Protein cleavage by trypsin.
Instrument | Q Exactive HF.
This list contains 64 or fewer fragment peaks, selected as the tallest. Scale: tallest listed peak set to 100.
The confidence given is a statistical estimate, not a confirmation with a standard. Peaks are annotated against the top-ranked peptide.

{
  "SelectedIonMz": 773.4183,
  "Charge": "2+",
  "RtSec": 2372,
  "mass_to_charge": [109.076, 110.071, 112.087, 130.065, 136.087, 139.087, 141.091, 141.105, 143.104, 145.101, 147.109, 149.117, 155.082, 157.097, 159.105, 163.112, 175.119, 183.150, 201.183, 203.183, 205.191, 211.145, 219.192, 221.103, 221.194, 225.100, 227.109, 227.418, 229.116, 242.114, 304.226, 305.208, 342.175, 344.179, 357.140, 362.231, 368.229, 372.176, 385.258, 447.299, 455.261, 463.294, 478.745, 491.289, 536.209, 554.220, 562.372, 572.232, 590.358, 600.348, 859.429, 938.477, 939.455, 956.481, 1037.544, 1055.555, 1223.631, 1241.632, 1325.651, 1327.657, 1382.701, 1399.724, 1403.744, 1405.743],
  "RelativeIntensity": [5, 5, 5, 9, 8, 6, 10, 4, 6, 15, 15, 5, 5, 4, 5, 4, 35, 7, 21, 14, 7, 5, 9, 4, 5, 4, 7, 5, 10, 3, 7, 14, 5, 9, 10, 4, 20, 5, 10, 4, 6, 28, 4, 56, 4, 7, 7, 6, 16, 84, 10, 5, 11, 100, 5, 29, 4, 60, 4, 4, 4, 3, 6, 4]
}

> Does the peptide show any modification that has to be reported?
Yes, modified as follows: an iTRAQ 8-plex tag on the N-terminus.

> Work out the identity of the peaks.
112.087 -> Imm-R-NH3; 155.082 -> int. PG; 175.119 -> y1; 183.150 -> int. PI-CO; 211.145 -> int. PI; 242.114 -> int. PGS; 357.140 -> int. PGSD; 368.229 -> y3-NH3; 385.258 -> y3; 455.261 -> y4-NH3; 463.294 -> a1; 478.745 -> y10^2; 491.289 -> b1; 562.372 -> a2; 590.358 -> b2; 600.348 -> y6; 859.429 -> y9; 938.477 -> y10-H2O; 939.455 -> y10-NH3; 956.481 -> y10; 1037.544 -> y11-H2O; 1055.555 -> y11

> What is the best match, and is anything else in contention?
[+304.2054]-WVPGSDGASPIR (0.99)

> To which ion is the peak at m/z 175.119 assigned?
That's y1 at m/z 175.119, in other words the last residue (R), charge 1+.

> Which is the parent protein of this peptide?
Sidekick cell adhesion molecule 1 (A0A8C2XZR5), residues 1459 to 1470; the same sequence is also encoded elsewhere (other genes: 5).

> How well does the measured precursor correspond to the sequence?
A theoretical m/z of 773.4200 puts the error at -2.2 ppm.

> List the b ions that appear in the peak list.
b1 and b2.